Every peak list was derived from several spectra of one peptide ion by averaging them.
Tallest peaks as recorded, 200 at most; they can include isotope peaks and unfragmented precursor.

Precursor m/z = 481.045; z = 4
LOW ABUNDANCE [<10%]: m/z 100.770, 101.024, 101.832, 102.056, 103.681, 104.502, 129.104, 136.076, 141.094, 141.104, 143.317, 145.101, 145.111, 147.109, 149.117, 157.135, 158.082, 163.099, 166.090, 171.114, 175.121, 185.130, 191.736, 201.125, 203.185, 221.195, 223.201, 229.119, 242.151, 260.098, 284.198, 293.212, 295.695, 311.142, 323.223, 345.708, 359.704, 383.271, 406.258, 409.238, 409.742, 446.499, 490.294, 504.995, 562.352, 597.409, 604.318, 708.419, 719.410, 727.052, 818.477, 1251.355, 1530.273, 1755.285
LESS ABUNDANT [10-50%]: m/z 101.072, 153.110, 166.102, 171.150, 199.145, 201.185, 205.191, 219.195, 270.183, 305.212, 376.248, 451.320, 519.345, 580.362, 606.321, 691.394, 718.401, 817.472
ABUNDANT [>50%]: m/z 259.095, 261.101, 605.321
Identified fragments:
* 101.07 = immonium Q
* 102.06 = immonium E
* 270.18 = int(VVA)
* 284.20 = int(VAL)
* 305.21 = intact tag
* 345.71 = y3-H2O²⁺
* 376.25 = b1
* 383.27 = int(IVVA)
* 451.32 = y1
* 490.29 = b2
* 562.35 = y2-H2O
* 580.36 = y2
* 605.32 = b3
* 606.32 = b3 13C
* 691.39 = y3-NH3
* 708.42 = y3
* 718.40 = b4
* 719.41 = b4 13C
* 817.47 = b5
* 818.48 = b5 13C
Candidate: [+304.2054]-ANDIVVALLQEK[+304.2054] (prob. 99%)
PTMs: an iTRAQ 8-plex tag on the N-terminus and an iTRAQ 8-plex tag on K12
Theoretical neutral mass: 1920.1505 Da
Cleavages seen: 8 of 11
From protein: Isoleucine--tRNA ligase (ileS, P00956)
Protein positions: 379-390
Protein's organism: Escherichia coli
Residues whose order the peaks leave open: V6-L9

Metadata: The sample originates from Escherichia coli. Fragmented using HCD.